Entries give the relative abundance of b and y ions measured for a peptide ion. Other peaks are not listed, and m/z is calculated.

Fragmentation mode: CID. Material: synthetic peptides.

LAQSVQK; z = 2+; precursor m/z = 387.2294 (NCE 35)
147.113 [5] "y(1)"
185.128 [34] "b(2)"
275.171 [3] "y(2)"
295.169 [14] "y(5)++"
313.187 [8] "b(3)"
330.687 [2] "y(6)++"
374.240 [3] "y(3)"
461.272 [29] "y(4)"
499.287 [3] "b(5)"
589.330 [100] "y(5)"
627.346 [5] "b(6)"
660.367 [20] "y(6)"

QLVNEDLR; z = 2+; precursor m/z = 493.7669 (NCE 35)
175.119 [11] "y(1)"
242.150 [14] "b(2)"
288.203 [27] "y(2)"
323.661 [47] "y(5)++"
341.218 [11] "b(3)"
373.196 [50] "y(6)++"
403.230 [47] "y(3)"
429.738 [2] "y(7)++"
455.261 [2] "b(4)"
532.273 [39] "y(4)"
584.304 [3] "b(5)"
646.315 [100] "y(5)"
699.331 [8] "b(6)"
745.384 [38] "y(6)"
858.468 [2] "y(7)"

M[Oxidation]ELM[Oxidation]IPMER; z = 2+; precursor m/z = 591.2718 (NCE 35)
175.119 [5] "y(1)"
277.085 [9] "b(2)"
304.162 [7] "y(2)"
390.169 [26] "b(3)"
435.202 [5] "y(3)"
453.233 [5] "y(7)++"
517.754 [2] "y(8)++"
532.255 [100] "y(4)"
537.205 [21] "b(4)"
645.339 [23] "y(5)"
650.289 [44] "b(5)"
747.342 [2] "b(6)"
792.374 [30] "y(6)"
878.382 [5] "b(7)"
905.458 [26] "y(7)"
1007.425 [9] "b(8)"

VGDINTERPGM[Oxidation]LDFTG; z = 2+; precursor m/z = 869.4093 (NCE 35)
272.124 [5] "b(3)"
324.155 [3] "y(3)"
385.208 [4] "b(4)"
439.182 [1] "y(4)"
499.251 [5] "b(5)"
552.266 [4] "y(5)"
593.780 [2] "b(11)++"
600.299 [4] "b(6)"
650.322 [7] "b(12)++"
677.309 [5] "y(12)++"
699.302 [11] "y(6)"
707.835 [34] "b(13)++"
729.341 [12] "b(7)"
733.851 [5] "y(13)++"
781.369 [77] "b(14)++"
791.364 [5] "y(14)++"
819.875 [31] "y(15)++"
831.893 [83] "b(15)++"
853.376 [80] "y(8)"
885.442 [100] "b(8)"
982.495 [1] "b(9)"
1009.477 [43] "y(9)"
1039.517 [4] "b(10)"
1138.520 [20] "y(10)"
1186.552 [18] "b(11)"
1239.567 [23] "y(11)"
1299.636 [16] "b(12)"
1353.610 [25] "y(12)"
1414.663 [17] "b(13)"
1561.732 [2] "b(14)"

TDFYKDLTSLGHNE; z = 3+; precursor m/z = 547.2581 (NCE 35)
217.082 [11] "b(2)"
228.596 [2] "y(4)++"
262.103 [1] "y(2)"
285.138 [4] "y(5)++"
328.654 [13] "y(6)++"
364.150 [7] "b(3)"
379.177 [4] "y(7)++"
399.162 [4] "y(3)"
435.719 [1] "y(8)++"
442.213 [5] "b(7)++"
456.184 [54] "y(4)"
492.737 [17] "b(8)++"
493.233 [8] "y(9)++"
527.214 [19] "b(4)"
536.253 [9] "b(9)++"
557.280 [3] "y(10)++"
569.268 [14] "y(5)"
592.795 [31] "b(10)++"
621.306 [3] "b(11)++"
638.812 [15] "y(11)++"
655.309 [8] "b(5)"
656.300 [30] "y(6)"
689.836 [17] "b(12)++"
712.346 [100] "y(12)++"
746.857 [44] "b(13)++"
757.348 [4] "y(7)"
769.860 [4] "y(13)++"
770.336 [6] "b(6)"
883.420 [4] "b(7)"
984.467 [5] "b(8)"
985.458 [3] "y(9)"
1071.499 [4] "b(9)"

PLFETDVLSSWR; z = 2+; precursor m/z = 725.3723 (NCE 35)
211.144 [9] "b(2)"
358.213 [17] "b(3)"
361.198 [13] "y(2)"
374.211 [7] "y(6)++"
431.725 [2] "y(7)++"
448.230 [33] "y(3)"
482.248 [4] "y(8)++"
487.255 [30] "b(4)"
535.262 [89] "y(4)"
546.770 [7] "y(9)++"
588.303 [15] "b(5)"
620.304 [15] "y(10)++"
648.346 [72] "y(5)"
676.846 [7] "y(11)++"
703.330 [91] "b(6)"
747.415 [39] "y(6)"
802.398 [50] "b(7)"
862.442 [46] "y(7)"
915.482 [63] "b(8)"
963.489 [74] "y(8)"
1002.514 [17] "b(9)"
1089.546 [7] "b(10)"
1092.532 [52] "y(9)"
1239.600 [100] "y(10)"
1275.626 [4] "b(11)"
1352.684 [7] "y(11)"

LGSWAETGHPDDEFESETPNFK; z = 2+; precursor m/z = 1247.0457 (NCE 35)
408.224 [2] "y(3)"
505.277 [37] "y(4)"
606.325 [22] "y(5)"
644.304 [2] "b(6)"
735.367 [6] "y(6)"
802.373 [4] "b(8)"
822.399 [24] "y(7)"
836.350 [2] "b(15)++"
925.397 [7] "y(16)++"
939.432 [93] "b(9)"
951.442 [6] "y(8)"
989.919 [2] "y(17)++"
1098.510 [15] "y(9)"
1100.459 [7] "b(20)++"
1118.477 [13] "y(19)++"
1151.512 [20] "b(11)"
1161.993 [2] "y(20)++"
1173.993 [2] "b(21)++"
1190.504 [4] "y(21)++"
1227.553 [22] "y(10)"
1266.539 [22] "b(12)"
1342.580 [17] "y(11)"
1395.581 [11] "b(13)"
1457.607 [4] "y(12)"
1542.650 [6] "b(14)"
1554.659 [100] "y(13)"
1671.692 [17] "b(15)"
1691.718 [9] "y(14)"
1748.740 [13] "y(15)"
1758.724 [4] "b(16)"
1849.787 [9] "y(16)"
1887.767 [9] "b(17)"
1988.814 [11] "b(18)"

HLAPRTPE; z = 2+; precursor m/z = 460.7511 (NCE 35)
245.113 [3] "y(2)"
251.150 [63] "b(2)"
251.635 [7] "y(4)++"
300.161 [2] "y(5)++"
322.187 [9] "b(3)"
338.698 [1] "b(6)++"
387.224 [1] "b(7)++"
599.315 [37] "y(5)"
670.352 [100] "y(6)"
676.389 [2] "b(6)"
783.436 [21] "y(7)"

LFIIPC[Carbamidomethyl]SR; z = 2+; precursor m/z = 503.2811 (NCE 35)
260.121 [2] "y(4)++"
261.160 [34] "b(2)"
262.151 [5] "y(2)"
373.205 [4] "y(6)++"
374.244 [37] "b(3)"
446.739 [3] "y(7)++"
487.328 [45] "b(4)"
519.234 [100] "y(4)"
632.318 [34] "y(5)"
745.403 [62] "y(6)"

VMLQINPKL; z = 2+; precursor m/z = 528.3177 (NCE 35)
231.116 [37] "b(2)"
260.197 [6] "y(2)"
344.200 [15] "b(3)"
357.250 [40] "y(3)"
413.263 [40] "y(7)++"
462.770 [86] "b(8)++"
471.293 [72] "y(4)"
472.259 [37] "b(4)"
478.784 [12] "y(8)++"
584.377 [40] "y(5)"
585.343 [46] "b(5)"
699.386 [33] "b(6)"
712.435 [39] "y(6)"
796.439 [6] "b(7)"
825.519 [100] "y(7)"
924.534 [15] "b(8)"
956.560 [6] "y(8)"